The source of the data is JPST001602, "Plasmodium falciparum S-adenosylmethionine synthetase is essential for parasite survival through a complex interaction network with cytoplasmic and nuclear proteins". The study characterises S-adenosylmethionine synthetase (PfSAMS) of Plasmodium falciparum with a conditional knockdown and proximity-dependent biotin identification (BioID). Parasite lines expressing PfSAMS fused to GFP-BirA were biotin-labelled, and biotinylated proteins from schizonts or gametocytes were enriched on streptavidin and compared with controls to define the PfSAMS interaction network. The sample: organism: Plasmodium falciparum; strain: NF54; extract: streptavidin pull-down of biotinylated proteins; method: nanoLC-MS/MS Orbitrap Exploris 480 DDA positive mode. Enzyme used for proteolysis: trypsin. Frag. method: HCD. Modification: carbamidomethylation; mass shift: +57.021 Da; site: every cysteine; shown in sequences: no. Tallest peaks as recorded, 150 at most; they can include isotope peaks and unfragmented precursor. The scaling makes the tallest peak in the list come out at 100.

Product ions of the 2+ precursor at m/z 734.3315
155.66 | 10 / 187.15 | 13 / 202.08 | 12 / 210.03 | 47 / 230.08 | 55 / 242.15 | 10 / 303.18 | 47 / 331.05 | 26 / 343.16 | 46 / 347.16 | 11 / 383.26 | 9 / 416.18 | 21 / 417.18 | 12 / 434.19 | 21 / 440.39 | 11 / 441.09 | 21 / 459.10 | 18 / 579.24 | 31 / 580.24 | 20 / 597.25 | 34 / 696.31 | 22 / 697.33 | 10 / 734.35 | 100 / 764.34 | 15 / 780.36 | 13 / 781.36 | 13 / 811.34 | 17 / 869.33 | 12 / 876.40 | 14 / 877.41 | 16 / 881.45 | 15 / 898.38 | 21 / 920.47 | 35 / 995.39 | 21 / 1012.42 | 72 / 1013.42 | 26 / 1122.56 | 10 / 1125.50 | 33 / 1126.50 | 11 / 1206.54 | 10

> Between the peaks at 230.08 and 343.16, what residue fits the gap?
The spacing of 113.08 matches leucine or isoleucine (L/I), whose residue mass is 113.08.

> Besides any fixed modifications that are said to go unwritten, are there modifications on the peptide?
None to report.

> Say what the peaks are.
y2 303.18
y5 696.31
y6 811.34
y7 898.38
y8 1012.42
y9 1125.50
b2 230.08
b3 343.16
y8-17 995.39
a2 202.08
y8 isotope 1013.42
y9 isotope 1126.50

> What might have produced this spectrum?
NDLLNSDMFDQR (prob. 0.99)

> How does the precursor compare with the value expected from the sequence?
m/z calculated: 734.3303. Resulting error: +1.7 ppm.